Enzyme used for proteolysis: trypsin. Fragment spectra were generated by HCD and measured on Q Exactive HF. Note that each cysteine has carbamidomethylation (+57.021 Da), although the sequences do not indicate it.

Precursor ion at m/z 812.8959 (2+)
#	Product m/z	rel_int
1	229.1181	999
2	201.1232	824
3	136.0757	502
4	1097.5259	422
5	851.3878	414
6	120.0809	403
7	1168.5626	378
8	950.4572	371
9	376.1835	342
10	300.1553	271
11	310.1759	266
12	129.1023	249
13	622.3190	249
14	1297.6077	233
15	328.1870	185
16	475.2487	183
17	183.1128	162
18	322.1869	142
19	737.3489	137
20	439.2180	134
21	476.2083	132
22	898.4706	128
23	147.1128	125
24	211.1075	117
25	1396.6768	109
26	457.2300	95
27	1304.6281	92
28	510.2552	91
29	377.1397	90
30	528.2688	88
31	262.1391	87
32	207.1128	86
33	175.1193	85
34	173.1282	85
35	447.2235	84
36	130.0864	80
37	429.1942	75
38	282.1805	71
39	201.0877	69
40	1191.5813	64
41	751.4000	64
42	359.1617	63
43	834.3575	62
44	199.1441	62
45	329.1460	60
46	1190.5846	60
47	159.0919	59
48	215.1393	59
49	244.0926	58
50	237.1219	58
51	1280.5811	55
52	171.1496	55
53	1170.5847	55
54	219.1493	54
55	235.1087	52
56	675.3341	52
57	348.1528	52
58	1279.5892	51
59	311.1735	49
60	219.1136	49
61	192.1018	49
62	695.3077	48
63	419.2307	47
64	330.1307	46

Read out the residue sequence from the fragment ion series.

With m/z 812.8959 and charge 2+, the precursor has a neutral mass of 1623.777 Da.

y ions read from the C-terminal end; the starting point is water plus a proton (19.018):
y1 147.1128: +128.0950 = K
y2 262.1391: +115.0263 = D
y3 376.1835: +114.0444 = N
y4 475.2487: +99.0652 = V
y5 622.3190: +147.0703 = F
y6 737.3489: +115.0299 = D
y7 851.3878: +114.0389 = N
y8 950.4572: +99.0694 = V
y9 1097.5259: +147.0687 = F
y10 1168.5626: +71.0367 = A
y11 1297.6077: +129.0451 = E
y12 1396.6768: +99.0691 = V
What remains between the final y ion and the whole peptide (MH+)? 228.11 = a gap consistent with D + L/I, or E + V, or M + P

The b series is read from the N-terminus and starts from a proton (1.007):
b2 229.1181: +228.1108 = a gap consistent with D + L/I, or E + V, or M + P
b3 328.1870: +99.0689 = V
b4 457.2300: +129.0430 = E
b5 528.2688: +71.0388 = A
b6 675.3341: +147.0653 = F

Result: [228.1108 Da]VEAFVNDFVNDK, incomplete where a mass is shown.

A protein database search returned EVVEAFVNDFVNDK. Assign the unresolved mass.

EV weighs 228.111, for the gap of 228.1108.
The whole peptide comes to 1623.778 Da, against 1623.777 measured.

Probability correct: 99%
Fragment matches:
229.12  b(2)+
201.12  a(2)+
1097.53  y(9)+
851.39  y(7)+
120.08  imm. F
1168.56  y(10)+
950.46  y(8)+
376.18  y(3)+
300.16  internal VEA
310.18  b(3)-H2O+
129.10  y(1)-H2O+
622.32  y(5)+
1297.61  y(11)+
328.19  b(3)+
475.25  y(4)+
737.35  y(6)+
439.22  b(4)-H2O+
147.11  y(1)+
211.11  b(2)-H2O+
1396.68  y(12)+
457.23  b(4)+
510.26  b(5)-H2O+
528.27  b(5)+
262.14  y(2)+
447.22  internal VEAF
130.09  y(1)-NH3+
201.09  internal EA
834.36  y(7)-NH3+
199.14  internal VV
329.15  internal VND
1280.58  y(11)-NH3+
171.15  internal VV-CO
675.33  b(6)+
348.15  internal EAF
1279.59  y(11)-H2O+
219.11  internal AF